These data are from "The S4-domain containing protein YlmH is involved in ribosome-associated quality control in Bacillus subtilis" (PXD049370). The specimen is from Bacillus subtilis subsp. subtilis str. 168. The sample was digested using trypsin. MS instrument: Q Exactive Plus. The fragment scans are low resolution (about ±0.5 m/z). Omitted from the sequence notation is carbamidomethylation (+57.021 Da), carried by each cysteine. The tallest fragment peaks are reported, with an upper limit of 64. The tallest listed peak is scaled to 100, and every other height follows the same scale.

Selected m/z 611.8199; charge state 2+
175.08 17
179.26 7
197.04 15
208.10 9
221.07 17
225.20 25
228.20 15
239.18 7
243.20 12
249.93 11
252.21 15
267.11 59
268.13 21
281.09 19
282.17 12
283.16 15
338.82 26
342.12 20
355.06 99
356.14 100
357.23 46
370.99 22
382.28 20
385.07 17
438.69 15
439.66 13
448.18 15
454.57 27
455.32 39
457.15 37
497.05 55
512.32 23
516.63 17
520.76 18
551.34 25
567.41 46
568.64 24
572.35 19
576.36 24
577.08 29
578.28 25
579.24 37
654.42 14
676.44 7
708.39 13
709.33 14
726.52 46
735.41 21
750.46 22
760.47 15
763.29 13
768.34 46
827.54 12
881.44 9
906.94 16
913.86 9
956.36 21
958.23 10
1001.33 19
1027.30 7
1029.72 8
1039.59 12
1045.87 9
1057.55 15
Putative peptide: VNQIGTLTETF 99%
PTMs: none
Elemental formula: C54H87N13O19
Precursor mass error: +0.9 ppm
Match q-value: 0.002
Protein match: Enolase (eno, P37869)
Taxon: Bacillus subtilis
Cleavage: one end was not made by the enzyme
Residues the ladder does not order: V1-Q3, T6-L7
Explained peaks: 267.11 is y2 | 497.05 is y4 | 768.34 is y7 | 881.44 is y8 | 342.12 is b3 | 455.32 is b4 | 512.32 is b5 | 726.52 is b7 | 827.54 is b8 | 956.36 is b9 | 1057.55 is b10 | 197.04 is b2-NH3 | 708.39 is b7-H2O | 709.33 is b7-NH3 | 1039.59 is b10-H2O | 1029.72 is a10